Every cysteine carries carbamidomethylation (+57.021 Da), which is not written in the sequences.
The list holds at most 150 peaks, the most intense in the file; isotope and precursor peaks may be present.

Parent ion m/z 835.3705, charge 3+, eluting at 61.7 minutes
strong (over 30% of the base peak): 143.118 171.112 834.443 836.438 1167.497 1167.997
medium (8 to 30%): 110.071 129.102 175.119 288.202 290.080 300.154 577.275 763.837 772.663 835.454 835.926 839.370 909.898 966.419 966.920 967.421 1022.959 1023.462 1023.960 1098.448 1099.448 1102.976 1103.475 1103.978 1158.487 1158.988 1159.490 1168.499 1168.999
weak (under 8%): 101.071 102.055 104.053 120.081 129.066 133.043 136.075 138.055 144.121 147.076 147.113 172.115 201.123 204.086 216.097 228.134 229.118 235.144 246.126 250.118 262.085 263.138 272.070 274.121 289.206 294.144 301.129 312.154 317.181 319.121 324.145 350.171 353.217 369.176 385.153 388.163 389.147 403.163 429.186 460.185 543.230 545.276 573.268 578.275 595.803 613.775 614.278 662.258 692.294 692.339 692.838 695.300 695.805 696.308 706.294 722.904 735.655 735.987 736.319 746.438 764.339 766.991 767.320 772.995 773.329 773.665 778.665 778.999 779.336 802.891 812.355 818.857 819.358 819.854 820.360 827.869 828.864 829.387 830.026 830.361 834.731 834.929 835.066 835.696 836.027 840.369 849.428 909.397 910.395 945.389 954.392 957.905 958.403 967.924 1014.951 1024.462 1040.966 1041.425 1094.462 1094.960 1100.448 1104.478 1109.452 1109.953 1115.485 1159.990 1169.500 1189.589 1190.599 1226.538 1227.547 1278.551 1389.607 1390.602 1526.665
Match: AVECLNYQHYKGSDFDCELR 0.99
PTMs: only the fixed ones; Chemical formula: C107H158N30O36S2; Calculated mass: 2503.0896 Da; Matched intensity: 75%; From protein: Heterogeneous nuclear ribonucleoprotein K (HNRNPK, P61978); Position in protein: 129-148; Species: Homo sapiens; Precursor neutral mass: 2503.090 Da
Peak annotations: y1 +R at 175.119, y2 +L at 288.202, y4 +CE at 577.275, y6 +FD at 839.370, y7 +D at 954.392, y8 +S at 1041.425, y9 +G at 1098.448, y10 +K at 1226.538, y10++ at 613.775, y11 +Y at 1389.607, y12 +H at 1526.665, y12++ at 763.837, y13++ +Q at 827.869, y14++ +Y at 909.397, y15++ +N at 966.419, y16++ +L at 1022.959, y17++ +C at 1102.976, y17+++ at 735.655, y18++ +E at 1167.497, y18+++ at 778.665, b2 +AV at 171.112, b3 +E at 300.154, b4 +C at 460.185, b5 +L at 573.268, b9 at 1115.485, b10 +Y at 1278.551, y13-H2O++ at 818.857, y13-NH3++ at 819.358, y15-NH3++ at 957.905, y17-NH3++ at 1094.462, y18-H2O++ at 1158.487, a2 at 143.118, a5 at 545.276, VE-CO internal at 201.123, LN internal at 228.134, VE internal at 229.118, CL-CO internal at 246.126, EC-CO internal at 262.085, EC-H2O internal at 272.070, CL internal at 274.121, EC internal at 290.080, HY internal at 301.129, ECL-H2O internal at 385.153, CLN internal at 388.163, VEC internal at 389.147, ECL internal at 403.163, YQH internal at 429.186, NYQH internal at 543.230, imm(Q) at 101.071, imm(E) at 102.055, imm(H) at 110.071, imm(F) at 120.081, imm(C(cam)) at 133.043, imm(Y) at 136.075, a2 isotope at 144.121, b2 isotope at 172.115, y2 isotope at 289.206, y4 isotope at 578.275, y10++ isotope at 614.278, y17+++ isotope at 735.987, y17+++ 2nd isotope at 736.319, y12++ isotope at 764.339, y18+++ isotope at 778.999, y18+++ 2nd isotope at 779.336, y13-NH3++ isotope at 819.854, y13-NH3++ 2nd isotope at 820.360, y6 isotope at 840.369, y14++ isotope at 909.898, y14++ 2nd isotope at 910.395, y15-NH3++ isotope at 958.403, y15++ isotope at 966.920, y15++ 2nd isotope at 967.421, y15++ 3rd isotope at 967.924, y16++ isotope at 1023.462, y16++ 2nd isotope at 1023.960, y16++ 3rd isotope at 1024.462, y17-NH3++ isotope at 1094.960, y9 isotope at 1099.448, y9 2nd isotope at 1100.448, y17++ isotope at 1103.475, y17++ 2nd isotope at 1103.978, y17++ 3rd isotope at 1104.478, y18-H2O++ isotope at 1158.988, y18-H2O++ 2nd isotope at 1159.490, y18-H2O++ 3rd isotope at 1159.990, y18++ isotope at 1167.997, y18++ 2nd isotope at 1168.499, y18++ 3rd isotope at 1168.999, y10 isotope at 1227.547, y11 isotope at 1390.602

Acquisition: The sample derives from Homo sapiens. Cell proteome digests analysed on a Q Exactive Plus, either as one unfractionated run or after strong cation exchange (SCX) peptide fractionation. Conditions of this sample: method: strong cation exchange fractionation; extract: strong cation exchange peptide fraction; fraction: SCX fraction X. Fragmentation type: HCD.